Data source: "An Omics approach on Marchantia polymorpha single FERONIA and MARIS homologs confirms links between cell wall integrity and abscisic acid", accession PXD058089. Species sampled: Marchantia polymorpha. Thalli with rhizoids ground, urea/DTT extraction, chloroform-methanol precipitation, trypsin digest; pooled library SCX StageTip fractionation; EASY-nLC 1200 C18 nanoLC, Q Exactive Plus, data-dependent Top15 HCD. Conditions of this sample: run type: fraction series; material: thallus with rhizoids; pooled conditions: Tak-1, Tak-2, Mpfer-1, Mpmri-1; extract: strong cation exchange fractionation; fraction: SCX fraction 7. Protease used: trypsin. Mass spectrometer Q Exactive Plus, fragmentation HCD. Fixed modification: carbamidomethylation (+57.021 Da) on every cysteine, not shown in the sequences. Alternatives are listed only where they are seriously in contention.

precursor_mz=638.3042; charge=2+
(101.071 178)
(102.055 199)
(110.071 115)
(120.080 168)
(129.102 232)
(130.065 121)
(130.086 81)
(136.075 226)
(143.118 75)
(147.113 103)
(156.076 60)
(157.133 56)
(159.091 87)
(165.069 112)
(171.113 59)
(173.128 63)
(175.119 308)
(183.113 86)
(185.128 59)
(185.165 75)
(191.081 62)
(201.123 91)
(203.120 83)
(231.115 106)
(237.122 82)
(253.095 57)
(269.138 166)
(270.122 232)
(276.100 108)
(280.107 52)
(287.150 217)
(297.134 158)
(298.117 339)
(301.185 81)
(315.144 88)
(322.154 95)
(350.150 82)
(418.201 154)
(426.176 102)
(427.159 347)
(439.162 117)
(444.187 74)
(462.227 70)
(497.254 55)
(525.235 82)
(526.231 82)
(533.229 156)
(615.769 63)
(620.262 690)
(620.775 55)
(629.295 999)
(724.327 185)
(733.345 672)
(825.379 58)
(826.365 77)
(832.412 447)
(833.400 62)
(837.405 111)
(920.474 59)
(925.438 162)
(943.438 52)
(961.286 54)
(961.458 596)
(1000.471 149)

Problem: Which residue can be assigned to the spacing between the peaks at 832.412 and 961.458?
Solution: A gap of 129.046 fits glutamate (E), residue mass 129.043.

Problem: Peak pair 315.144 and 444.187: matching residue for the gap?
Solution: The interval measures 129.043 and matches glutamate (E), residue mass 129.043.

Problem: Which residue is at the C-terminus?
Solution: R (arginine).

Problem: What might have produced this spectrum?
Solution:
  QWEVLSDNER: almost certain

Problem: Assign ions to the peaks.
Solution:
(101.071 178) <a1>
(102.055 199) <Imm-E>
(110.071 115) <unknown>
(120.080 168) <unknown>
(129.102 232) <unknown>
(130.065 121) <unknown>
(130.086 81) <unknown>
(136.075 226) <unknown>
(143.118 75) <unknown>
(147.113 103) <unknown>
(156.076 60) <unknown>
(157.133 56) <unknown>
(159.091 87) <Imm-W>
(165.069 112) <unknown>
(171.113 59) <unknown>
(173.128 63) <int. LS-CO>
(175.119 308) <y1>
(183.113 86) <int. LS-H2O>
(185.128 59) <unknown>
(185.165 75) <unknown>
(191.081 62) <unknown>
(201.123 91) <int. LS>
(203.120 83) <unknown>
(231.115 106) <unknown>
(237.122 82) <unknown>
(253.095 57) <unknown>
(269.138 166) <unknown>
(270.122 232) <unknown>
(276.100 108) <unknown>
(280.107 52) <unknown>
(287.150 217) <a2>
(297.134 158) <b2-H2O>
(298.117 339) <b2-NH3>
(301.185 81) <unknown>
(315.144 88) <b2>
(322.154 95) <unknown>
(350.150 82) <unknown>
(418.201 154) <y3>
(426.176 102) <b3-H2O>
(427.159 347) <b3-NH3>
(439.162 117) <unknown>
(444.187 74) <b3>
(462.227 70) <unknown>
(497.254 55) <unknown>
(525.235 82) <unknown>
(526.231 82) <b4-NH3>
(533.229 156) <y4>
(615.769 63) <unknown>
(620.262 690) <y5>
(620.775 55) <unknown>
(629.295 999) <parent-H2O^2>
(724.327 185) <unknown>
(733.345 672) <y6>
(825.379 58) <unknown>
(826.365 77) <unknown>
(832.412 447) <y7>
(833.400 62) <unknown>
(837.405 111) <unknown>
(920.474 59) <unknown>
(925.438 162) <unknown>
(943.438 52) <y8-H2O>
(961.286 54) <unknown>
(961.458 596) <y8>
(1000.471 149) <unknown>